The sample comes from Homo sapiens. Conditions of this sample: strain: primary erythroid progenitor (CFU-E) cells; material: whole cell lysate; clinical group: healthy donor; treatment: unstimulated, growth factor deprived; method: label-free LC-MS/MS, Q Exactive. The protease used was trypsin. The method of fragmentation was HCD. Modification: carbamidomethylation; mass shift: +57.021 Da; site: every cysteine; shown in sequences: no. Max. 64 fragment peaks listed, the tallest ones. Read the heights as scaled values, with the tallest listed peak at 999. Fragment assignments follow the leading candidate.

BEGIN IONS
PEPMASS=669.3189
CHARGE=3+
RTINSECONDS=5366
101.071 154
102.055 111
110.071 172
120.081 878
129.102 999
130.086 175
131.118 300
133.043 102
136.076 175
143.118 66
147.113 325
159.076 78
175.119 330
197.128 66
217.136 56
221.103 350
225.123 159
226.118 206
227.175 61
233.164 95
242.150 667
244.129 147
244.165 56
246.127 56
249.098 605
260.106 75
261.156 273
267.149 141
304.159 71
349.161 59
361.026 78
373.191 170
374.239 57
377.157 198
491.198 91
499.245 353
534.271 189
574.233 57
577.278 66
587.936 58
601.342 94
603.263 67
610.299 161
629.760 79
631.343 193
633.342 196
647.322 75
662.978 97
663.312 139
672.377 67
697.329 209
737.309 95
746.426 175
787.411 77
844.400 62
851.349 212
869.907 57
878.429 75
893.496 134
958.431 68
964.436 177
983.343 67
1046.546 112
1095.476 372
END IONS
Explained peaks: 147.113: y1, 261.156: y2, 374.239: y3, 534.271: y4, 633.342: y5, 746.426: y6, 893.496: y7, 129.102: y1-H2O, 130.086: y1-NH3, 244.129: y2-NH3, 249.098: b2-H2O, 377.157: b3-H2O, 491.198: b4-H2O, 102.055: a1, 663.312: precursor-H2O(3+), 373.191: internal IVC, 101.071: imm Q, 110.071: imm H, 120.081: imm F, 133.043: imm C(cam)
Hits:
- Q[Deamidated]HQNTMEDKFIVCLNK, probability 0.55
- QHQN[Deamidated]TMEDKFIVCLNK, probability 0.15
- QHQNTMEDKFIVCLNK picked at isotope +1, probability 0.10
- QHQ[Deamidated]NTMEDKFIVCLNK, probability 0.05
Protein: DNA-dependent protein kinase catalytic subunit (PRKDC, P78527)
Species: Homo sapiens